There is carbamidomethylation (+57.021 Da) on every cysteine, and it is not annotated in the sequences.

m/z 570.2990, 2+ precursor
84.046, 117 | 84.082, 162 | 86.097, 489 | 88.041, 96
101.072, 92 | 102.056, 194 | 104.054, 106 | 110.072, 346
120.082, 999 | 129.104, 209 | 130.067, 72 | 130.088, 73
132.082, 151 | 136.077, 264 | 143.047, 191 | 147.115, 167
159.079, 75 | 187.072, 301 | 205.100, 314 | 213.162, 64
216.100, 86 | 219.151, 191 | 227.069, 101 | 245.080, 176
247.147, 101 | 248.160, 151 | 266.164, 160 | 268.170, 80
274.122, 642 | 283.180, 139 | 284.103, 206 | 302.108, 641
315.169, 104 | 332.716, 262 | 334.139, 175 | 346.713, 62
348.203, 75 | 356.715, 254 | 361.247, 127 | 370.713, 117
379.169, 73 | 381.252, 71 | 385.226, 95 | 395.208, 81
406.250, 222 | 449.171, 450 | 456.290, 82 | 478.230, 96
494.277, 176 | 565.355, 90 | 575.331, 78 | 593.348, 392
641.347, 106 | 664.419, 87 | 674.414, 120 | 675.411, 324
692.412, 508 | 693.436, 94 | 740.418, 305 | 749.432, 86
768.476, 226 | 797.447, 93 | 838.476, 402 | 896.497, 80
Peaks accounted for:
- 147.115: y1+
- 248.160: y2+
- 361.247: y3+
- 675.411: y6+
- 838.476: y7+
- 302.108: b2+
- 129.104: y1-H2O+
- 130.088: y1-NH3+
- 284.103: b2-H2O+
- 88.041: a1+
- 274.122: a2+
- 315.169: internal SQV
- 478.230: internal YSQV
- 84.046: imm(Q-NH3)
- 84.082: imm(K-NH3)
- 86.097: imm(L/I)
- 101.072: imm(Q)
- 136.077: imm(Y)
Hits:
1. DWYSQVITK (prob. 0.98)
Molecular formula: C53H78N12O16
Precursor error: +15.4 ppm
Protein match: Bifunctional glutamate/proline--tRNA ligase (EPRS1, P07814)
Residues: 1026-1034
Species: Homo sapiens
Neutral mass: 1138.583 Da
Peptide ends: one end was not made by the enzyme

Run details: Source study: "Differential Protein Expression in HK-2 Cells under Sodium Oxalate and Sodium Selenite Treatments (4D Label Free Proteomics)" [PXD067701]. The sample derives from Homo sapiens. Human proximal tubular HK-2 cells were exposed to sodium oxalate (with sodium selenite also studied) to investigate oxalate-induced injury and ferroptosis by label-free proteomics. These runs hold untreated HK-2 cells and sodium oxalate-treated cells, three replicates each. Experimental condition: strain: HK-2; material: cells; treatment: sodium oxalate. Protein digestion was performed with trypsin. The peptide ions were fragmented by HCD; the mass spectrometer was Q Exactive.